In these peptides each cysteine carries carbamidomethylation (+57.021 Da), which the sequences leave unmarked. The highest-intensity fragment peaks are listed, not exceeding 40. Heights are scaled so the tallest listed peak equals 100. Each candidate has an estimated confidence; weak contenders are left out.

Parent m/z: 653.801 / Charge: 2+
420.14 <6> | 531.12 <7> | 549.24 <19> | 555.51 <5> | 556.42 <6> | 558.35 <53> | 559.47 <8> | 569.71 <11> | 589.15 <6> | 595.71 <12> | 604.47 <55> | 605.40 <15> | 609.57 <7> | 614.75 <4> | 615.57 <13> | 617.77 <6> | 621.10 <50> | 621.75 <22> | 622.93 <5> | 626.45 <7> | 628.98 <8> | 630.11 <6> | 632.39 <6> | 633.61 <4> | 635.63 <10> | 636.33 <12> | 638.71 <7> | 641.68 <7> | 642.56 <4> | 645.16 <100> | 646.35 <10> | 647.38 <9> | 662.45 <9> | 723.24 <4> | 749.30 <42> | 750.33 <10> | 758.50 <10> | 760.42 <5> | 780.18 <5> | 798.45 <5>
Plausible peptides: {"[Formyl]-EFDELSPSAQR": "outside chance"}
Fragment matches:
- y5, 558.35
- y7, 758.50
- b3, 420.14
- b4, 549.24
- b5, 662.45
- b6, 749.30
- b4-H2O, 531.12
- precursor-H2O 2+, 645.16
- y5 M+1, 559.47
- b6 M+1, 750.33

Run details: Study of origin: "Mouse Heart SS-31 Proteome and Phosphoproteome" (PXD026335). Sampled organism(s): Mus musculus. Conditions of this sample: material: heart; extract: phosphopeptide enrichment (Fe-IMAC); method: LTQ Orbitrap Velos, CID ion trap MS/MS. Peptides were generated by digestion with trypsin. Dissociation method: CID. The fragment scans are low resolution (about ±0.5 m/z).